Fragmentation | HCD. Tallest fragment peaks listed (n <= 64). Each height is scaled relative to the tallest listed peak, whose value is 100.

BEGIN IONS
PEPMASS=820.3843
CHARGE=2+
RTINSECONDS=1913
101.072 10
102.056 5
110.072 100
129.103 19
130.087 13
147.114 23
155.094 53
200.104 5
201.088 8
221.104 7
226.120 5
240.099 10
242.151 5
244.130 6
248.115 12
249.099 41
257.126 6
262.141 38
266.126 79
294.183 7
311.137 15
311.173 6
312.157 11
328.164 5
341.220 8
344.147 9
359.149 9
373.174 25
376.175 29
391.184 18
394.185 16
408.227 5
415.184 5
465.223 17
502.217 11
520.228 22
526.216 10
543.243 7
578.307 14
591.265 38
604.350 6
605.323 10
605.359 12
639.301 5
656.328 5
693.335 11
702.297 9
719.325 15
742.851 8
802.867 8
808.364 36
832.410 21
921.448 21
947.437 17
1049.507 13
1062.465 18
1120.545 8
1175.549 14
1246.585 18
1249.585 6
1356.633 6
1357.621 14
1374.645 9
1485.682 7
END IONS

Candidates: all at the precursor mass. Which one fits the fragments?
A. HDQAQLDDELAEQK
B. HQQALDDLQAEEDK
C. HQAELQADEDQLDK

B, peptide HQQALDDLQAEEDK. The counts of b and y ions that match are 5 for A, 22 for B and 4 for C.

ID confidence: almost certain
Peak labels: 101.072 immonium Q, 102.056 immonium E, 110.072 immonium H, 129.103 y1-H2O, 130.087 y1-NH3, 147.114 y1, 200.104 internal QA, 201.088 internal AE, 242.151 internal LQ, 244.130 y2-H2O, 248.115 b2-H2O, 249.099 b2-NH3, 257.126 internal QQ, 262.141 y2, 266.126 b2, 328.164 internal QQA, 344.147 internal LDD, 373.174 y3-H2O, 376.175 b3-H2O, 391.184 y3, 394.185 b3, 415.184 internal ALDD, 465.223 b4, 502.217 y4-H2O, 520.228 y4, 578.307 b5, 591.265 y5, 693.335 b6, 702.297 y6-NH3, 719.325 y6, 742.851 y13-H2O^2+, 808.364 b7, 832.410 y7, 921.448 b8, 947.437 y8, 1049.507 b9, 1062.465 y9, 1120.545 b10, 1175.549 y10, 1246.585 y11, 1249.585 b11, 1356.633 y12-H2O, 1357.621 y12-NH3, 1374.645 y12, 1485.682 y13-NH3